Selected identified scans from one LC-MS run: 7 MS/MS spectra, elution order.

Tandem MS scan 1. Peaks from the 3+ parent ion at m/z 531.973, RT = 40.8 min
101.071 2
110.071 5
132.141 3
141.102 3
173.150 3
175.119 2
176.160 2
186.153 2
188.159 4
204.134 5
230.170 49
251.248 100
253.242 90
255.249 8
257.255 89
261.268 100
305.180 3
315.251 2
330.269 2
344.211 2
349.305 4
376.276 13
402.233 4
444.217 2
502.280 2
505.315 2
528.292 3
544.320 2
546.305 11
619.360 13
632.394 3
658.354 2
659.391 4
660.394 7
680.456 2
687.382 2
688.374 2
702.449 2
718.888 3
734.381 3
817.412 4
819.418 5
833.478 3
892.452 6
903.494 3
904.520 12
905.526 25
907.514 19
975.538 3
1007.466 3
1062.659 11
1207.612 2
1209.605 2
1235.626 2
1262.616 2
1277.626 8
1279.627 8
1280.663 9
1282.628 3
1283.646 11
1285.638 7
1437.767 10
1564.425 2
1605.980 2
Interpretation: [+229.1629]-K[+229.1629]DGTDGGEK[+229.1629], 90%
Backbone bonds with an ion: 6 of 8; Protein: E2 NEDD8-conjugating enzyme (MGAL_10B077453, A0A8B6CLG9); Residues whose order the peaks leave open: G3-T4
Labelled peaks: y1 = 376.276 | y2 = 505.315 | y4 = 619.360 | y5 = 734.381 | y7 = 892.452 | y8 = 1007.466 | b2 = 702.449 | b5 = 975.538 | y3-H2O = 544.320 | y6-H2O = 817.412 | intact tag = 230.170

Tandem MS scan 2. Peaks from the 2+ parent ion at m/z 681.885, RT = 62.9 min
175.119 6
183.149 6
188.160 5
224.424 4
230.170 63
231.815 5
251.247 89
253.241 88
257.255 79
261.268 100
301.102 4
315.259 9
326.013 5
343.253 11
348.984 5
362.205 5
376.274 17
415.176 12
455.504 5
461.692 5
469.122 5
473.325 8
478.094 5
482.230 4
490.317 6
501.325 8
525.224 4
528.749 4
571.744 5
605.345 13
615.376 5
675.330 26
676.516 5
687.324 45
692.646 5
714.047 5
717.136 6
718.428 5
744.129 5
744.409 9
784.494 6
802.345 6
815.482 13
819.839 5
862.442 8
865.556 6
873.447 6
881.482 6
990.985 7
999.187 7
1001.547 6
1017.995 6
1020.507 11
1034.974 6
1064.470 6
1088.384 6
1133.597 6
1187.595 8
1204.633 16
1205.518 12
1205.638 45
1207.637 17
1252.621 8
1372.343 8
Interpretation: [+229.1629]-LSANEENK[+229.1629], 90%
Backbone bonds with an ion: 5 of 7; Protein: Choline dehydrogenase (MGAL_10B004822, A0A8B6FLW8); Residues whose order the peaks leave open: S2-A3, N4-E5
Labelled peaks: y1 = 376.274 | y2 = 490.317 | y5 = 862.442 | y7 = 1020.507 | b1 = 343.253 | b3 = 501.325 | b5 = 744.409 | b6 = 873.447 | a1 = 315.259 | a3 = 473.325 | intact tag = 230.170

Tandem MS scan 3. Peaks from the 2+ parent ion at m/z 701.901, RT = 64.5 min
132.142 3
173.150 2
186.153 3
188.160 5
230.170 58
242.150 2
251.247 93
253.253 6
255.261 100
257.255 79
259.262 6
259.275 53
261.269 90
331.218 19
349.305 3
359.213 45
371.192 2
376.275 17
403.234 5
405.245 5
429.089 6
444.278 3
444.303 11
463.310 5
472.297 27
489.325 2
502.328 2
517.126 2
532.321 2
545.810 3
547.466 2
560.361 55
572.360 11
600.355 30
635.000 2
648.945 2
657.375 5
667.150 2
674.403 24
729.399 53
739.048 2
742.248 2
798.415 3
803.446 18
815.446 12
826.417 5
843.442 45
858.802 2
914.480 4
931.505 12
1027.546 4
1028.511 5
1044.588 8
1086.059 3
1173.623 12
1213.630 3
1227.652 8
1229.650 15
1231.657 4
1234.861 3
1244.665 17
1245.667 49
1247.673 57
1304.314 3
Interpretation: [+229.1629]-ELQENPSK[+229.1629], 99%
Backbone bonds with an ion: 7 of 7; Protein: Protein dpy-30 homolog (MGAL_10B044508, A0A8B6BZA3); Residues whose order the peaks leave open: none
Labelled peaks: y1 = 376.275 | y2 = 463.310 | y3 = 560.361 | y4 = 674.403 | y5 = 803.446 | y6 = 931.505 | y7 = 1044.588 | b1 = 359.213 | b2 = 472.297 | b3 = 600.355 | b4 = 729.399 | b5 = 843.442 | y4-NH3 = 657.375 | y6-NH3 = 914.480 | b5-NH3 = 826.417 | a1 = 331.218 | a2 = 444.303 | a3 = 572.360 | a5 = 815.446 | internal-LQE = 371.192 | intact tag = 230.170

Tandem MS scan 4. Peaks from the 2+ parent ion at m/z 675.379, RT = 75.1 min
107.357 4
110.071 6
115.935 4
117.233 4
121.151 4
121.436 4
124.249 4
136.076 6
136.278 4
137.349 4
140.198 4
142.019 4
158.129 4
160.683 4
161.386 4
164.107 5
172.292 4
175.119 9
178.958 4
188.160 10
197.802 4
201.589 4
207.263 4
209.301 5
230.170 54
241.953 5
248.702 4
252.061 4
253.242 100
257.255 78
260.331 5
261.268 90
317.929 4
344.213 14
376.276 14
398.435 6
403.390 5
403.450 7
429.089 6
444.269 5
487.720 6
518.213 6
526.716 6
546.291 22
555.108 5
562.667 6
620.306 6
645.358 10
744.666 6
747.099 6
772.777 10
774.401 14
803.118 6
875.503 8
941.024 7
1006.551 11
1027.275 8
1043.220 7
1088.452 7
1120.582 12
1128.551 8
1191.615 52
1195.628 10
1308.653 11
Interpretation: [+229.1629]-NMAVEEAK[+229.1629], 90%
Backbone bonds with an ion: 6 of 7; Protein: ADP-ribosylation factor GTPase-activating protein 2/3 (MGAL_10B027354, A0A8B6GV74); Residues whose order the peaks leave open: E6-A7
Labelled peaks: y1 = 376.276 | y6 = 875.503 | y7 = 1006.551 | b1 = 344.213 | b3 = 546.291 | b4 = 645.358 | b5 = 774.401 | intact tag = 230.170

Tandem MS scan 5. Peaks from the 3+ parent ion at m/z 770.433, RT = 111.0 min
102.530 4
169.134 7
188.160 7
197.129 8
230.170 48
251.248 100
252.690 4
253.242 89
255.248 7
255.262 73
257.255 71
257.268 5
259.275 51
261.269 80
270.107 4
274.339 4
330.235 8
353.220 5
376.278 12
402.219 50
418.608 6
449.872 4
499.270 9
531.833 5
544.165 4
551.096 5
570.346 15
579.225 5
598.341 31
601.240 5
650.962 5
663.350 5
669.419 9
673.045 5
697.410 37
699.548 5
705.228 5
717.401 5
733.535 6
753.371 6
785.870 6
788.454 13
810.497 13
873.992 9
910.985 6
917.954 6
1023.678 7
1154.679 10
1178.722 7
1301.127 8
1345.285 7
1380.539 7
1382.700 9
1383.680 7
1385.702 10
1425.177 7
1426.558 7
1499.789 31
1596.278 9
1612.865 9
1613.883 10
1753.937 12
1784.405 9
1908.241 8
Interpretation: [+229.1629]-GDPVVITEDEEYK[+229.1629]K[+229.1629], 99%
Backbone bonds with an ion: 8 of 13; Residues whose order the peaks leave open: G1-D2, T7-D9, E10-Y12
Labelled peaks: y1 = 376.278 | y2 = 733.535 | y5 = 1154.679 | y8 = 1499.789 | y9 = 1612.865 | b2 = 402.219 | b3 = 499.270 | b4 = 598.341 | b5 = 697.410 | b6 = 810.497 | a4 = 570.346 | a5 = 669.419 | intact tag = 230.170

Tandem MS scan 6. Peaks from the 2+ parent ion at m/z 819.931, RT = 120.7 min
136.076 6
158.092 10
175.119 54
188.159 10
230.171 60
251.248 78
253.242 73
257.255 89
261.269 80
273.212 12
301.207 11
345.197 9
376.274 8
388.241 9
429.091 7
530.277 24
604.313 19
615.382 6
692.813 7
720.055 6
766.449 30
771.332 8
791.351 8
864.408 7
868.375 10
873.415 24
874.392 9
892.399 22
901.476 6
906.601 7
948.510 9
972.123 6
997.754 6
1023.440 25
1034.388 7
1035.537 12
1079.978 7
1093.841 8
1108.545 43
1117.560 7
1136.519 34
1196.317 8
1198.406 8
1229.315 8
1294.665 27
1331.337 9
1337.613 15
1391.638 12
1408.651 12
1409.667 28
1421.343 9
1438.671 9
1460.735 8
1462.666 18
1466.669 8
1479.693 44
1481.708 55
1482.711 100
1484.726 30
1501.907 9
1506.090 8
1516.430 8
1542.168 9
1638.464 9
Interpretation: [+229.1629]-DATSPGDYTLTLR, 90%
Backbone bonds with an ion: 4 of 12; Protein: Phosphoinositide-3-kinase, regulatory subunit (MGAL_10B072338, A0A8B6DN75); Residues whose order the peaks leave open: A2-S4, P5-D7, Y8-L12
Labelled peaks: y1 = 175.119 | y6 = 766.449 | y12 = 1294.665 | b1 = 345.197 | b4 = 604.313 | b7 = 873.415 | y1-NH3 = 158.092 | a2 = 388.241 | Y immonium = 136.076 | intact tag = 230.171

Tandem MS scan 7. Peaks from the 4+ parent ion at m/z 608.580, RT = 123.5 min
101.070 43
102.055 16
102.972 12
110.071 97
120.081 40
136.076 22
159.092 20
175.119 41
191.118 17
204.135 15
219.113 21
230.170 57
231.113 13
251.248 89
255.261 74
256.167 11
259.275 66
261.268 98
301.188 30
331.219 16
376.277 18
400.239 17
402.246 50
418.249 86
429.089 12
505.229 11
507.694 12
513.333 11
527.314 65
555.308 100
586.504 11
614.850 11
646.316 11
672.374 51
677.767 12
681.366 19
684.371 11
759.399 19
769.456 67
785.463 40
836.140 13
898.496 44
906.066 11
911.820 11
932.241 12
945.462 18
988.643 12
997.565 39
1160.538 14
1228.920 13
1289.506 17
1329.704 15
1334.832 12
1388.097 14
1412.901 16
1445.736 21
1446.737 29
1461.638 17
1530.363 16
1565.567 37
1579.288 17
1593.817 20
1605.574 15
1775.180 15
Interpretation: [+229.1629]-TSHQFDEIQK[+229.1629]LEDQVR, 99%
Backbone bonds with an ion: 8 of 15; Protein: Golgin subfamily B member 1 (MGAL_10B045670, A0A8B6HSS0); Residues whose order the peaks leave open: Q4-D6, E7-K10, E12-D13, Q14-V15
Labelled peaks: y1 = 175.119 | y3 = 402.246 | y5 = 646.316 | y6 = 759.399 | b1 = 331.219 | b2 = 418.249 | b3 = 555.308 | b6 = 945.462 | b2-H2O = 400.239 | a3 = 527.314 | internal-FDEI = 505.229 | Q immonium = 101.070 | E immonium = 102.055 | H immonium = 110.071 | F immonium = 120.081 | intact tag = 230.170

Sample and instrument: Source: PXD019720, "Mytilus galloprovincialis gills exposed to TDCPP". Sampled organism(s): Mytilus galloprovincialis. Conditions of this sample: run type: fraction series; material: gills; mixed conditions: control, solvent control (acetone) and TDCPP 10 µg/L at 7 and 28 days; extract: high pH reversed-phase peptide fraction; fraction: fraction 3. Proteolytic enzyme: trypsin. The peptides were measured on LTQ Orbitrap Elite.